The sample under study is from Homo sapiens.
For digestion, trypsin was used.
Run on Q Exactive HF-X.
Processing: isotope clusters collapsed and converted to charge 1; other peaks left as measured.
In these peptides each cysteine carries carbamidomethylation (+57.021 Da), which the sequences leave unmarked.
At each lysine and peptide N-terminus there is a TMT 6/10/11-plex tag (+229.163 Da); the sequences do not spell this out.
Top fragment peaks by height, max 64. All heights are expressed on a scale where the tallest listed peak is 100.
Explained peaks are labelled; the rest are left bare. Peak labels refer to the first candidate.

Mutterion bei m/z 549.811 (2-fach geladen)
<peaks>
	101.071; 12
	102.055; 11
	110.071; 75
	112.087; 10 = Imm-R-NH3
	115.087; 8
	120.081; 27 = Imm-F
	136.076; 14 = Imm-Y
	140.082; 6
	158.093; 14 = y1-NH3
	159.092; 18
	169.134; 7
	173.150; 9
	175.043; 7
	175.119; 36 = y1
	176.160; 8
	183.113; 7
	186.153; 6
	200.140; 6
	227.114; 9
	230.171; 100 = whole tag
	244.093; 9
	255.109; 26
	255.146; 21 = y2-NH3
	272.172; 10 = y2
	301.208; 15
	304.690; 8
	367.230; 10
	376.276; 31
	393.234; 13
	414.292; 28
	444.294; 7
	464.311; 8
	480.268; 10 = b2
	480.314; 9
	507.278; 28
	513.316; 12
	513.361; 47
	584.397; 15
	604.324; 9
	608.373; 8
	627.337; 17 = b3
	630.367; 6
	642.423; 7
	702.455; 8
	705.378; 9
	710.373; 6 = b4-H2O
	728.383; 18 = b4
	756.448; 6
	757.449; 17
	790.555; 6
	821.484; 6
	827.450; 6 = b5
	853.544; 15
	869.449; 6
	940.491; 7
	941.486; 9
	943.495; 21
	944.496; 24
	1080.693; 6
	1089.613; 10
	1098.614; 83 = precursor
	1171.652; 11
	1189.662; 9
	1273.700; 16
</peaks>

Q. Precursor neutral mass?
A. The neutral mass is 1097.607 Da, from (m/z − 1.00728) × 2.

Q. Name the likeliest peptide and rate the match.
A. SYFTVPR
Confidence in the match: strong
Alternative assignments: none in contention